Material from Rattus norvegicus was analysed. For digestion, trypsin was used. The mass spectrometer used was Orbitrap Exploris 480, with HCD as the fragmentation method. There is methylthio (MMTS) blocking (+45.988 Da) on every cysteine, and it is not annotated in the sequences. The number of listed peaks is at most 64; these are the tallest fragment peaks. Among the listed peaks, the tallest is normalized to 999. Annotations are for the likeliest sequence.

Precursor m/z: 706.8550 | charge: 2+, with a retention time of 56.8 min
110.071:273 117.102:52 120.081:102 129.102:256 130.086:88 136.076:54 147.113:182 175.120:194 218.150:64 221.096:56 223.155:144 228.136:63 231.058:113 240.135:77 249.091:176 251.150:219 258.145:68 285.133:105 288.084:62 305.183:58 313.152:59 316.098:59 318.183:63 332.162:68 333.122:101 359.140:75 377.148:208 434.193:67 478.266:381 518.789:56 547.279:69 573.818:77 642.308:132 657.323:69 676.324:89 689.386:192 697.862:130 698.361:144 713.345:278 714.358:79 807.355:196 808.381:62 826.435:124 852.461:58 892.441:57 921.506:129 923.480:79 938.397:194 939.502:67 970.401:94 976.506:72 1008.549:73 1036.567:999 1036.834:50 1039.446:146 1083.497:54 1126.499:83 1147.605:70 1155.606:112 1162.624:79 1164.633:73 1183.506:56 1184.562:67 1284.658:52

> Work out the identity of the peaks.
129.102 y1-H2O+, 130.086 y1-NH3+, 136.076 Y immonium, 147.113 y1+, 221.096 a2+, 249.091 b2+, 305.183 y3+, 313.152 b3-CH4SO+, 359.140 b3-H2O+, 377.148 b3+, 518.789 y10++, 573.818 y11-H2O++, 642.308 y6+, 697.862 parent-H2O++, 698.361 parent-H2O++ M+1, 713.345 y7+, 826.435 y8+, 921.506 y9-H2O+, 939.502 y9+, 1036.567 y10+, 1147.605 y11-NH3+, 1164.633 y11+

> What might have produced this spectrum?
M[+15.9949]TQPLIASYSASK, 0.90